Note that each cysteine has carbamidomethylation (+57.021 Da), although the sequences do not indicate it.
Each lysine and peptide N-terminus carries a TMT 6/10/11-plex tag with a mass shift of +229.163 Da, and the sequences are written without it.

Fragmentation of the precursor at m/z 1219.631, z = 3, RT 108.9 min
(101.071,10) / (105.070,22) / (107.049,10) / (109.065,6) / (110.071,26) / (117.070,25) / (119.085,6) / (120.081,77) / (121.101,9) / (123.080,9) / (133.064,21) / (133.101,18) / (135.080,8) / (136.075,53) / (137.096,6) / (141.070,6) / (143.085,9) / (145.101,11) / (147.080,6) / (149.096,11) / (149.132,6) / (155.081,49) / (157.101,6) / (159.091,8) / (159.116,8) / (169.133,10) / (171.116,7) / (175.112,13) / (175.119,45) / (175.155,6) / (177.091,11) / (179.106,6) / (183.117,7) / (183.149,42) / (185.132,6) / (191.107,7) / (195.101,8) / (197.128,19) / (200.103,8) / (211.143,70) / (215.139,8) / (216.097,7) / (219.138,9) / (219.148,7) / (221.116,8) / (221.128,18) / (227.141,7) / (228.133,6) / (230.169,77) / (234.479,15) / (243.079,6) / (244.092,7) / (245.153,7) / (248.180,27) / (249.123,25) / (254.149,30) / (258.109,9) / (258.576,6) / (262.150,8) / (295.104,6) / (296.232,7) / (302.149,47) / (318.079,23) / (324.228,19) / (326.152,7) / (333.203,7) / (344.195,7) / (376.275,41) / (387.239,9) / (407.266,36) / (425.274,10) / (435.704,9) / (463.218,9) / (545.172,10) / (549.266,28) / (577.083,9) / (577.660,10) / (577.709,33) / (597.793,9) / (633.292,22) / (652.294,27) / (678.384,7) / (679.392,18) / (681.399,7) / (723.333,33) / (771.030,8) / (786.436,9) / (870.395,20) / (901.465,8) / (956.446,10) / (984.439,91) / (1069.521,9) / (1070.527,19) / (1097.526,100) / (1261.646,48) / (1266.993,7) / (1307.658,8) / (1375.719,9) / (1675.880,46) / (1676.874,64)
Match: FCDAFNIPLITFVDVPGFLPGTAQEYGGIIR
Confidence: very likely
Also possible: none
Modifications: only the fixed ones
Formula: C169[13C]4H259N38[15N]O46S
Theoretical neutral mass: 3655.8952 Da
Matched intensity: 44%
Bonds covered: 10 of 30
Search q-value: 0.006
From protein: Propionyl-CoA carboxylase beta chain, mitochondrial (Pccb, Q99MN9)
Location: 382-412
Organism: Mus musculus
Fragment matches: 175.119 (y1), 678.384 (y6), 1261.646 (y12), 1675.880 (y16), 652.294 (b3), 723.333 (b4), 870.395 (b5), 984.439 (b6), 1097.526 (b7), 1307.658 (b9), 956.446 (a6), 228.133 (int(GGI)), 254.149 (int(VPG)), 302.149 (int(PGF)), 324.228 (int(IPL)), 425.274 (int(PLIT)), 463.218 (int(TFVD)), 101.071 (immonium Q), 120.081 (immonium F), 136.075 (immonium Y), 230.169 (intact tag), 1676.874 (y16 isotope)

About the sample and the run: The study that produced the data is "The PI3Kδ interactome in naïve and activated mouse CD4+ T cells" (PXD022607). Organism(s): Mus musculus. Sample details: material: CD4+ T cell blasts; extract: streptavidin affinity purification; mixed: p110δ-AviTag vs control pull-down, unstimulated vs TCR-stimulated. The peptides come from proteins digested with trypsin. Data were collected with HCD fragmentation on Q Exactive Plus.